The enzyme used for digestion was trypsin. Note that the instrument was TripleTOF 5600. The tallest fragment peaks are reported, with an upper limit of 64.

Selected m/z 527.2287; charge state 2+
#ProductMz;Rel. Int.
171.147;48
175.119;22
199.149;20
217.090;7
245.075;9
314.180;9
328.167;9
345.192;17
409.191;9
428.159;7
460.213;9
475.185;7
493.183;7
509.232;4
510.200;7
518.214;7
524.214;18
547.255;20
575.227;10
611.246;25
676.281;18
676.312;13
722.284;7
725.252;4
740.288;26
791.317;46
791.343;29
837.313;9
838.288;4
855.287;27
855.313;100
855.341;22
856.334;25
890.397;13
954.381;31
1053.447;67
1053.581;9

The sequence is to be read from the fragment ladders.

Precursor m/z 527.2287, charge 2+, neutral mass 1052.443 Da.

y series, reading in from the C-terminus, initial value water plus a proton (19.018):
y1 175.119: +156.101 = R
y3 409.191: +234.072 = a gap, perhaps M(+15.99) + S
y4 524.214: +115.023 = D
y5 611.246: +87.032 = S
y6 740.288: +129.042 = E
y7 855.313: +115.025 = D
y8 954.381: +99.068 = V
Last y ion to MH+: 99.07 = V

From these steps alone: VVDESD{234.072}R.

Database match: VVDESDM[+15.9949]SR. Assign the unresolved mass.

M[+15.9949]S accounts for the 234.072 gap (calc. 234.067).
The whole peptide comes to 1052.444 Da, against 1052.443 measured.

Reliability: confident
Assignments: a2 (171.147); y1 (175.119); int(DE) (245.075); y3-CH4SO (345.192); y3 (409.191); y7²⁺ (428.159); y4-CH4SO (460.213); y4 (524.214); y5-CH4SO (547.255); y5 (611.246); y6-CH4SO (676.281); y6-H2O (722.284); y6 (740.288); y7-CH4SO (791.317); y7-H2O (837.313); y7-NH3 (838.288); y7 (855.313); y8-CH4SO (890.397); y8 (954.381); precursor (1053.447)